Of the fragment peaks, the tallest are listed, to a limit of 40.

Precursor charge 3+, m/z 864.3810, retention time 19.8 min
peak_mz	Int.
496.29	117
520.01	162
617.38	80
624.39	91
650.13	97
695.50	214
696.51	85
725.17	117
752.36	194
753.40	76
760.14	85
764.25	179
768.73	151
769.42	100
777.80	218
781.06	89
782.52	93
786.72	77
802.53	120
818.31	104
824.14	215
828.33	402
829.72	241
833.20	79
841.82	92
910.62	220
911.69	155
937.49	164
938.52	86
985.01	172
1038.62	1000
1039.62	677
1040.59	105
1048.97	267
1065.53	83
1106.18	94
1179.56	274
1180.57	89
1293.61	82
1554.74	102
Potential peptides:
* (tmt)-QSSYSQQPYNNQGQQQNM(ox)ES [99%]
Mods: a TMT 6/10/11-plex tag on the N-terminus and oxidation on M18
Monoisotopic mass: 2590.1193 Da
Matched intensity: 68%
Bond coverage: 11 of 19
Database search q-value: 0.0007
Source protein: TATA-binding protein-associated factor 2N (TAF15, Q92804)
Position in protein: 75-94
Taxon: Homo sapiens
Annotated peaks: y4 = 496.29, y5 = 624.39, y6 = 752.36, y8 = 937.49, y9 = 1065.53, y10 = 1179.56, y11 = 1293.61, b4 = 695.50, b5 = 782.52, b6 = 910.62, b7 = 1038.62, b7++ = 520.01, b9++ = 650.13, b11++ = 764.25, b12++ = 828.33, b16++ = 1048.97, b4 isotope = 696.51, y6 isotope = 753.40, b6 isotope = 911.69, y8 isotope = 938.52, b7 isotope = 1039.62, y10 isotope = 1180.57

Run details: The sample was obtained from Homo sapiens. Sample details: run type: fraction series; strain: Jurkat; material: cells; health: T-cell acute lymphoblastic leukemia cell line; time: 4 hours; tmt channels: vehicle (DMSO) x3, ALV1 1 µM, ALV2 1 µM; fraction: 18. For digestion, trypsin was used. Instrument: Orbitrap Fusion Lumos (fragmentation by CID). Low-resolution MS/MS; allow 0.5 m/z on fragment masses.